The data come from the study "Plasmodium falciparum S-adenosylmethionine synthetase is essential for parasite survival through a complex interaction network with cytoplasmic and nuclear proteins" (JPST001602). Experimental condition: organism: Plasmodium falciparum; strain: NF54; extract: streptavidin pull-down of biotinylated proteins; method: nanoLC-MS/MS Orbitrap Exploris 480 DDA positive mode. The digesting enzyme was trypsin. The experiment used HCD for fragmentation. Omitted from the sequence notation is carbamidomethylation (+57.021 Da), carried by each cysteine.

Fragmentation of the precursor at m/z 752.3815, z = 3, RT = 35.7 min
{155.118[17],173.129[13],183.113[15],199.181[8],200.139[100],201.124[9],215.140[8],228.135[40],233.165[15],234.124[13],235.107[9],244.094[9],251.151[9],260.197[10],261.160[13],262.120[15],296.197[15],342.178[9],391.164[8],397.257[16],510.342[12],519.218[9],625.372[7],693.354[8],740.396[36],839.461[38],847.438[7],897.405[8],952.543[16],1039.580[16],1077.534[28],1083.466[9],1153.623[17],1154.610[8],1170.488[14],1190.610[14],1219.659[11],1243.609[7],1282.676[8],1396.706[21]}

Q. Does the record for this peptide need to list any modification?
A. Negative.

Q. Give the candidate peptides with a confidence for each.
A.
* NINFEQINENSLVDDIHIK: 99%

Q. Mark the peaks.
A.
y2 260.20
y3 397.26
y4 510.34
y5 625.37
y6 740.40
y7 839.46
y8 952.54
y9 1039.58
y10 1153.62
y11 1282.68
y12 1396.71
b2 228.14
b3 342.18
a2 200.14
int. SL-CO 173.13
int. SL-H2O 183.11
int. SL 201.12
int. NF-CO 234.12
int. NE 244.09
int. IH 251.15
int. NF 262.12
int. NFE 391.16
int. NFEQ 519.22

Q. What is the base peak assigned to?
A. It is a2 at m/z 200.139: the first 2 residues (NI), charge 1+, minus CO.

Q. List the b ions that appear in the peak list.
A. b2 and b3.

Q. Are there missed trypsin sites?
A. The peptide contains none.